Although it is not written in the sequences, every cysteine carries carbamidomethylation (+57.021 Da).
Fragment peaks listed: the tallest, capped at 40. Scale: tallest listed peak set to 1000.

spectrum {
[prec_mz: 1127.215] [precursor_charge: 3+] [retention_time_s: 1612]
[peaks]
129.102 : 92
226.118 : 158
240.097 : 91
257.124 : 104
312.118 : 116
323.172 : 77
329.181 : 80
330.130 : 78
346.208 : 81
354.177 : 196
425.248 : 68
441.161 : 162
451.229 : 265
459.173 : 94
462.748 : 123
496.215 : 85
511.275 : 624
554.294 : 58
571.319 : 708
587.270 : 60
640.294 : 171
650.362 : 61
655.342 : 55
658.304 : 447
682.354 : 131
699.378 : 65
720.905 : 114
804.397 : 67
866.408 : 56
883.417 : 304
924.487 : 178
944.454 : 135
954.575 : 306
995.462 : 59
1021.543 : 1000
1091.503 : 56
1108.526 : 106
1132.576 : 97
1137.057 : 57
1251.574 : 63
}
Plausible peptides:
1. [Acetyl]-ADTEKAPQPQPQQQQQQEQQPPQQPQQAK	strong, 90%
Mods: acetylation on the N-terminus | Calculated mass: 3378.6189 Da | Matched intensity: 83% | Bond coverage: 11 of 28 | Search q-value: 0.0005 | Residues the ladder does not order: A1-T3, P7-Q8, P9-Q10, P11-Q20, P22-Q23, P25-Q26, Q27-K29
Annotated peaks: y(3)+ 346.21; y(5)+ 571.32; y(6)+ 699.38; y(8)+ 924.49; y(8)++ 462.75; y(9)+ 1021.54; y(9)++ 511.28; b(3)+ 330.13; b(4)+ 459.17; b(5)+ 587.27; b(6)+ 658.30; b(8)+ 883.42; b(10)+ 1108.53; y(1)-H2O+ 129.10; y(3)-NH3+ 329.18; y(5)-NH3+ 554.29; y(6)-NH3+ 682.35; y(10)-NH3+ 1132.58; b(3)-H2O+ 312.12; b(4)-H2O+ 441.16; b(6)-H2O+ 640.29; b(10)-NH3+ 1091.50; PQ internal 226.12; QQ internal 257.12; PQP internal 323.17; QPQ internal 354.18; KAPQ internal 425.25; PQPQ internal 451.23

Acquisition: The enzyme used for digestion was trypsin. Mass spectrometer used: Orbitrap Fusion.